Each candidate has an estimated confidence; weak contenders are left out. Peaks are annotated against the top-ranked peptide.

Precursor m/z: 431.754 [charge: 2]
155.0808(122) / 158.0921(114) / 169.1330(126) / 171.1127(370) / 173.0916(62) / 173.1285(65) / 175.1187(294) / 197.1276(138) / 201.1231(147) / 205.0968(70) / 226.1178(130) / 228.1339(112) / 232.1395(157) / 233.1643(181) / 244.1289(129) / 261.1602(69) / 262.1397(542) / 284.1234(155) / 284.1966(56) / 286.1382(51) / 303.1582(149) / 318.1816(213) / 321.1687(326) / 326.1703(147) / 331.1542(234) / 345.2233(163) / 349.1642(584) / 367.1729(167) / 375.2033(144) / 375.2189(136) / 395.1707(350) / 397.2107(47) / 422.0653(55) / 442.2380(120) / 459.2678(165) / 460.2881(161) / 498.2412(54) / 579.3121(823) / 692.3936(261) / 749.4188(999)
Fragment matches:
y2	262.1397
y5	579.3121
y6	692.3936
y7	749.4188
b2	171.1127
b3	284.1966
y2-H2O	244.1289
GLD internal	286.1382
GLF internal	318.1816
GLFG internal	375.2033
First choice: LGLFGLDK
Assignment confidence: 0.99
Molecular formula: C41H67N9O11; Calculated monoisotopic mass: 861.4960 Da; Bonds covered: 4 of 7; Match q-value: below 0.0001; Protein match: Aminotransferase family protein (SPO1370, Q5LTP3); Position in protein: 349-356; Organism: Ruegeria pomeroyi; Precursor neutral mass: 861.493 Da; Order taken from the database: F4-L6, D7-K8

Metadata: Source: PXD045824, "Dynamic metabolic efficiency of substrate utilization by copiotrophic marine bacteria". Species in the dataset: Alteromonas macleodii and Ruegeria pomeroyi DSS-3. Conditions of this sample: strain: DSS-3; material: cells; medium: acetate. Proteolytic enzyme: trypsin. Measured on Orbitrap Fusion.